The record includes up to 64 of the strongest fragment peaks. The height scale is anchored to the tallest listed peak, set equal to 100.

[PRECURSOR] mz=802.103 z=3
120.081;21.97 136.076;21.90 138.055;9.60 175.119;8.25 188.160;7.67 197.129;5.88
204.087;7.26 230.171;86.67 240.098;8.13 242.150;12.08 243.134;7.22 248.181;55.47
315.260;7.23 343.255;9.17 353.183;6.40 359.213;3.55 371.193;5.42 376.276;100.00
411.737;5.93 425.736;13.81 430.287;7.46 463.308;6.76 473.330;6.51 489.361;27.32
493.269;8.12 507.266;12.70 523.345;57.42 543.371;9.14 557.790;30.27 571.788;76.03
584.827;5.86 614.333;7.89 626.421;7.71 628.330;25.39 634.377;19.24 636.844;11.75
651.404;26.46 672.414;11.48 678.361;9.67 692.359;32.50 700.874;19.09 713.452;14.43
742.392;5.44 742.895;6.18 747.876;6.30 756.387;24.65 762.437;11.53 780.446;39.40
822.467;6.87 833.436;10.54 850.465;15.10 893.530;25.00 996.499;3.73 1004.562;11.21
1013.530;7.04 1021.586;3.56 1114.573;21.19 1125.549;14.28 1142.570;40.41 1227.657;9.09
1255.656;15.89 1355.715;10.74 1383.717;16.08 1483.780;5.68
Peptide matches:
  [TMT6plex]-RFSTEYELQQLEQFK[TMT6plex]: 99%
Modified residues: a TMT 6/10/11-plex tag on the N-terminus and a TMT 6/10/11-plex tag on K15
Elemental formula: C104[13C]8H172N24[15N]2O32
Monoisotopic mass: 2403.2840 Da
Backbone bonds with an ion: 10 of 14
From protein: Aminopeptidase N (ANPEP, P15144)
Organism: Homo sapiens
Neutral mass: 2403.287 Da
Residues whose order the peaks leave open: R1-E5
Matched peaks:
120.081;21.97[imm F] 136.076;21.90[imm Y] 138.055;9.60[?] 175.119;8.25[?] 188.160;7.67[?] 197.129;5.88[?]
204.087;7.26[?] 230.171;86.67[tag ion] 240.098;8.13[?] 242.150;12.08[int LQ] 243.134;7.22[int EL] 248.181;55.47[?]
315.260;7.23[?] 343.255;9.17[?] 353.183;6.40[int ELQ-18] 359.213;3.55[?] 371.193;5.42[int ELQ] 376.276;100.00[y1]
411.737;5.93[?] 425.736;13.81[b5^2] 430.287;7.46[?] 463.308;6.76[?] 473.330;6.51[?] 489.361;27.32[?]
493.269;8.12[?] 507.266;12.70[b6^2] 523.345;57.42[y2] 543.371;9.14[?] 557.790;30.27[?] 571.788;76.03[b7^2]
584.827;5.86[?] 614.333;7.89[?] 626.421;7.71[?] 628.330;25.39[b8^2] 634.377;19.24[y3-17] 636.844;11.75[?]
651.404;26.46[y3] 672.414;11.48[?] 678.361;9.67[?] 692.359;32.50[b9^2] 700.874;19.09[?] 713.452;14.43[?]
742.392;5.44[?] 742.895;6.18[?] 747.876;6.30[b10-17^2] 756.387;24.65[b10^2] 762.437;11.53[y4-18] 780.446;39.40[y4]
822.467;6.87[a5] 833.436;10.54[b5-17] 850.465;15.10[b5] 893.530;25.00[y5] 996.499;3.73[b6-17] 1004.562;11.21[y6-17]
1013.530;7.04[b6] 1021.586;3.56[y6] 1114.573;21.19[a7] 1125.549;14.28[b7-17] 1142.570;40.41[b7] 1227.657;9.09[a8]
1255.656;15.89[b8] 1355.715;10.74[a9] 1383.717;16.08[b9] 1483.780;5.68[?]

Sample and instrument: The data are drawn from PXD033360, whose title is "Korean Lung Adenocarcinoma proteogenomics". Sampled organism(s): Homo sapiens. Sample conditions: material: lung tissue; clinical group: never-smoker lung adenocarcinoma without EGFR or ALK alteration; extract: tryptic peptides, high-pH reversed-phase fraction, global proteome; fraction: 18. Digestion was done with trypsin. Instrument and fragmentation method: Q Exactive, HCD.